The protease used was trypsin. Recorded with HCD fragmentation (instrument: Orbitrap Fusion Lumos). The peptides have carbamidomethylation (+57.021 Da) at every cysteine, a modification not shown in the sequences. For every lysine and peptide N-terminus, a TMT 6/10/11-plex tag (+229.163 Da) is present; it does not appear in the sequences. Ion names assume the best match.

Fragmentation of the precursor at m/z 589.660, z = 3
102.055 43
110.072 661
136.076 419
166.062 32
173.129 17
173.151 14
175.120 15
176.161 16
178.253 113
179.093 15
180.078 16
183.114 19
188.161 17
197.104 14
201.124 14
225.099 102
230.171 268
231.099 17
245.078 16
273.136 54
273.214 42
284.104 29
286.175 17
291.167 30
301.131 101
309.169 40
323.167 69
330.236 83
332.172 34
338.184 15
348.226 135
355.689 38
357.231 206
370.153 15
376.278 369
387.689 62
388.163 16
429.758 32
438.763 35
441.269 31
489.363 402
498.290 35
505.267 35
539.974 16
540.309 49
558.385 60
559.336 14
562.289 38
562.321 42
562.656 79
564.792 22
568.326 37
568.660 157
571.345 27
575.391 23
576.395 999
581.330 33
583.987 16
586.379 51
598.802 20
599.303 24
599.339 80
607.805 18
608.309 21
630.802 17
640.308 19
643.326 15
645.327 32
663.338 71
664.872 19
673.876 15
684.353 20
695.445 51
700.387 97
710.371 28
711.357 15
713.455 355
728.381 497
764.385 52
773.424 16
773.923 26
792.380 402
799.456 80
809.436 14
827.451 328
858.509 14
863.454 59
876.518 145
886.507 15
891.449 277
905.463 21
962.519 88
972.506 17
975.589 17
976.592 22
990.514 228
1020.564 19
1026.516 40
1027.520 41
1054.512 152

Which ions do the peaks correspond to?
376.278 -> y1 | 489.363 -> y2 | 576.395 -> y3 | 713.455 -> y4 | 357.231 -> y4++ | 876.518 -> y5 | 438.763 -> y5++ | 975.589 -> y6 | 505.267 -> b2 | 562.289 -> b3 | 663.338 -> b4 | 792.380 -> b5 | 891.449 -> b6 | 1054.512 -> b7 | 558.385 -> y3-H2O | 695.445 -> y4-H2O | 348.226 -> y4-H2O++ | 858.509 -> y5-H2O | 429.758 -> y5-H2O++ | 441.269 -> b2-CH4SO | 498.290 -> b3-CH4SO | 599.339 -> b4-CH4SO | 645.327 -> b4-H2O | 728.381 -> b5-CH4SO | 827.451 -> b6-CH4SO | 990.514 -> b7-CH4SO | 630.802 -> b9-H2O++ | 330.236 -> a1 | 764.385 -> a5 | 863.454 -> a6 | 1026.516 -> a7 | 568.326 -> precursor-CH4SO+++ | 583.987 -> precursor-NH3+++ | 173.129 -> internal SL-CO | 183.114 -> internal SL-H2O | 197.104 -> internal HS-CO | 201.124 -> internal SL | 225.099 -> internal HS | 231.099 -> internal TE | 273.136 -> internal YH-CO | 301.131 -> internal YH | 338.184 -> internal HSL | 370.153 -> internal YHS-H2O | 388.163 -> internal YHS | 102.055 -> Imm-E | 110.072 -> Imm-H | 136.076 -> Imm-Y | 230.171 -> tag ion | 1027.520 -> a7 iso1

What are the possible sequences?
QM[+15.9949]GTEVYHSLK
Reliability: 0.99

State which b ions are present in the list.
b2, b3, b4, b5, b6 and b7.

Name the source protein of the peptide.
Enolase 2 (eno2, Q24MW5), residues 180 to 190.

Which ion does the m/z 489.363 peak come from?
Peak m/z 489.363 -> y2: the last 2 residues (LK), charge 1+.

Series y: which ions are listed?
y1, y2, y3, y4, y5 and y6.